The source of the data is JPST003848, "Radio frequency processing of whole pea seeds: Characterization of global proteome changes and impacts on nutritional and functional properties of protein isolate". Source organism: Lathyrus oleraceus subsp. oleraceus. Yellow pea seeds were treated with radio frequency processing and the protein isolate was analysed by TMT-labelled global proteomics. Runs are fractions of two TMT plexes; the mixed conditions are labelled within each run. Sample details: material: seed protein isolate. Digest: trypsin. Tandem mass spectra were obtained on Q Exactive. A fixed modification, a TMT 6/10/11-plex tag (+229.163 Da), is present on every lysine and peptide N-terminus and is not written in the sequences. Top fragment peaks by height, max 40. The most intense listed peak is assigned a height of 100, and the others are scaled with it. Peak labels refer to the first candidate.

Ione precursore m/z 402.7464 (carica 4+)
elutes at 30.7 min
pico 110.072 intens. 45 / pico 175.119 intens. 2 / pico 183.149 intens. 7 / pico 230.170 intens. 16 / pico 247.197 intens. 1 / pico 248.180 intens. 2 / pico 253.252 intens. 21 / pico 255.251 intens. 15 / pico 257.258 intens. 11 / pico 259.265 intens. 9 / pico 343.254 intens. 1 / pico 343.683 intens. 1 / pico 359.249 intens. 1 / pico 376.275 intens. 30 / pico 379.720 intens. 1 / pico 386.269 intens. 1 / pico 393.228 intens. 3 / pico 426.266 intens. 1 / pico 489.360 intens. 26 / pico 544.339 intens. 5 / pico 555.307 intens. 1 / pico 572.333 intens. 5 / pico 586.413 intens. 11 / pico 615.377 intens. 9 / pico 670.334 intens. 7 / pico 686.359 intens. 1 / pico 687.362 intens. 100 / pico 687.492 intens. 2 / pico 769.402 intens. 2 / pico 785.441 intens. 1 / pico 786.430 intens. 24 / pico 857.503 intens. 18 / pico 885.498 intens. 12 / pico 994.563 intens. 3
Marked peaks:
ion	m/z
y1	376.275
y2	489.360
y3	586.413
b1	386.269
b3	572.333
b4	687.362
b5	786.430
b6	885.498
y1-NH3	359.249
b2-NH3	426.266
b3-NH3	555.307
b4-NH3	670.334
b5-NH3	769.402
a3	544.339
a6	857.503
immonium H	110.072
whole tag	230.170
Top candidate: RGEDVVHPLK
Confidence: high, 99%
Precursor error: +0.3 ppm; Backbone bonds with an ion: 8 of 9; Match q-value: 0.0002; Precursor neutral mass: 1606.956 Da